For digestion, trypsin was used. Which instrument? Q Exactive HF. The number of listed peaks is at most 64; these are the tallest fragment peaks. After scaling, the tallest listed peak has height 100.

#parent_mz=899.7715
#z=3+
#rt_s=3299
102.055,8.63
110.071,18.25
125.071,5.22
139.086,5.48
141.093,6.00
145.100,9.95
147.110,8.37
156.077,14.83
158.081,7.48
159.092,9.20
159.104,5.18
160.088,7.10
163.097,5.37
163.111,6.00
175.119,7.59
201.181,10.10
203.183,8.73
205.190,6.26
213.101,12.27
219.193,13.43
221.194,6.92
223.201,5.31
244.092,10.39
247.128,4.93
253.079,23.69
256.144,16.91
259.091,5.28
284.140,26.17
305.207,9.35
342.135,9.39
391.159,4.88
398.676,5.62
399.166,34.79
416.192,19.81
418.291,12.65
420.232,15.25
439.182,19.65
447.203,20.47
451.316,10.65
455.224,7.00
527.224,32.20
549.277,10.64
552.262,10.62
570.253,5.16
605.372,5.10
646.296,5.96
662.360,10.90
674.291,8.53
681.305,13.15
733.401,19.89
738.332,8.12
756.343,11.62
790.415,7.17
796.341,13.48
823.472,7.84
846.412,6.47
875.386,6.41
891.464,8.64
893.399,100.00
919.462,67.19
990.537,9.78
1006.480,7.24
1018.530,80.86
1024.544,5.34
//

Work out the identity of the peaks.
102.055 imm E; 110.071 imm H; 156.077 y1; 159.092 imm W; 213.101 y2; 244.092 int. DQ; 256.144 int. PW-28; 284.140 int. PW; 342.135 y3; 391.159 int. DQF; 398.676 y7^2; 399.166 int. PWD; 420.232 b1; 439.182 int. PPED; 447.203 y8^2; 455.224 y4; 527.224 int. PWDQ; 549.277 b2; 552.262 int. PPEDI; 570.253 y5; 662.360 b3; 674.291 int. PWDQF; 681.305 int. PPEDIE; 733.401 b4; 790.415 b5; 796.341 y7; 875.386 y8-18; 891.464 a6; 893.399 y8; 919.462 b6; 990.537 a7; 1006.480 y9; 1018.530 b7

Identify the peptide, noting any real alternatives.
[+304.2054]-DELAGEVPWDQFIPPEDIEGH
Certainty: 99%
Also possible: nothing close

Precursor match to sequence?
The m/z should be 899.7710 in theory, so the error is +0.5 ppm.